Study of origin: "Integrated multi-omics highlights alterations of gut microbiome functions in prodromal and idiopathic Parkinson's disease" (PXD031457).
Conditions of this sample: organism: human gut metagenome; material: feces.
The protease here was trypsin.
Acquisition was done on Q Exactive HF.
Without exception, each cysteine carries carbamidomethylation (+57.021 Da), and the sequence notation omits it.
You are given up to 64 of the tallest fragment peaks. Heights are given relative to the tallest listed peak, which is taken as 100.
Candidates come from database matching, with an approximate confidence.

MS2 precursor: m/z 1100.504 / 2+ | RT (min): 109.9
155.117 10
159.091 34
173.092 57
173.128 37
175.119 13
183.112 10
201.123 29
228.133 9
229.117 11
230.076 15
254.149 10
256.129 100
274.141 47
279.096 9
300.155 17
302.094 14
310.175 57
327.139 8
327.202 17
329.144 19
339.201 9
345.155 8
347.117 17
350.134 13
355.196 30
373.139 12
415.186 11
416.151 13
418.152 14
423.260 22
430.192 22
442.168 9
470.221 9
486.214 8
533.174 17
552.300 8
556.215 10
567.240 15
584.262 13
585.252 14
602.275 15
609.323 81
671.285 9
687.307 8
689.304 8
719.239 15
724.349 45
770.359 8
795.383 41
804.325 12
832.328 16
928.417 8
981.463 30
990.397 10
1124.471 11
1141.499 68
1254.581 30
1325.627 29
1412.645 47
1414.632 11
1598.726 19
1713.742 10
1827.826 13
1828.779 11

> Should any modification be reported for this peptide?
No modification to report.

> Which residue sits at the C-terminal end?
Lysine, written K.

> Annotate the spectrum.
y2	310.175
y3	423.260
y4	552.300
y5	609.323
y6	724.349
y7	795.383
y8	981.463
y9	1141.499
y10	1254.581
y11	1325.627
y12	1412.645
y13	1598.726
y14	1713.742
b2	173.092
b3	274.141
b6	602.275
y9-NH3	1124.471
b3-H2O	256.129
b4-H2O	355.196
b5-NH3	470.221
b6-H2O	584.262
b6-NH3	585.252
b9-H2O	928.417
internal TV-CO	173.128
internal TV-H2O	183.112
internal TV	201.123
internal ND	230.076
internal GEI	300.155
internal VND	329.144
internal WSA	345.155
internal CW	347.117
internal CWA	418.152
internal TVND	430.192
immonium W	159.091

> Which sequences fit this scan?
TATVNDWSAICWADGEIYK
Estimated confidence: 99%